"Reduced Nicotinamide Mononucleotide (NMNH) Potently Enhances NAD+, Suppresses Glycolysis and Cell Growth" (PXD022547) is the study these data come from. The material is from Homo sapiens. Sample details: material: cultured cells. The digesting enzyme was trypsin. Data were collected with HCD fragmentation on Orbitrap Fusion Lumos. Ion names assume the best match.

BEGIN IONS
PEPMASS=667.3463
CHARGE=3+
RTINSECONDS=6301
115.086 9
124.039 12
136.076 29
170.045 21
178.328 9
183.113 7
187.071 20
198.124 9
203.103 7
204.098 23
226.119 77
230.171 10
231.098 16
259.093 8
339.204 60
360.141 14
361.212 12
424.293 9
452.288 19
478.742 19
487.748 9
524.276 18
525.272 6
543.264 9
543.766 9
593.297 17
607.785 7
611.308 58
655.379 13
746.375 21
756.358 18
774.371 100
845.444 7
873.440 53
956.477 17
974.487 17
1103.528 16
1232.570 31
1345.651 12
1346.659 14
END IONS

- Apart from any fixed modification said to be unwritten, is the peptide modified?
  Yes; a TMT 6/10/11-plex tag on the N-terminus.

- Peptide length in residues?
  Number of residues: 15.

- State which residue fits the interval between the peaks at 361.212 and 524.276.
  The match is tyrosine (Y): gap 163.064, residue mass 163.063.

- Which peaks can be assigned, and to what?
  y2 +NA 204.098, y6 655.379, b1 +[+229.1629]-M 361.212, b2 +Y 524.276, b3 +S 611.308, b4 +Y 774.371, b5 +V 873.440, b6 +T 974.487, b7 +E 1103.528, b8 +E 1232.570, b9 +L 1345.651, y2-NH3 187.071, b3-H2O 593.297, b4-H2O 756.358, b6-H2O 956.477, a4 746.375, a5 845.444, internal-PQ-CO 198.124, internal-TE-CO 203.103, internal-PQ 226.119, internal-TE 231.098, internal-EE 259.093, internal-LPQ 339.204, internal-TEE 360.141, internal-LPQL 452.288, imm Y 136.076, whole tag 230.171, b9 M+1 1346.659

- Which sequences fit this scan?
  [+229.1629]-MYSYVTEELPQLINA
Probability: 0.99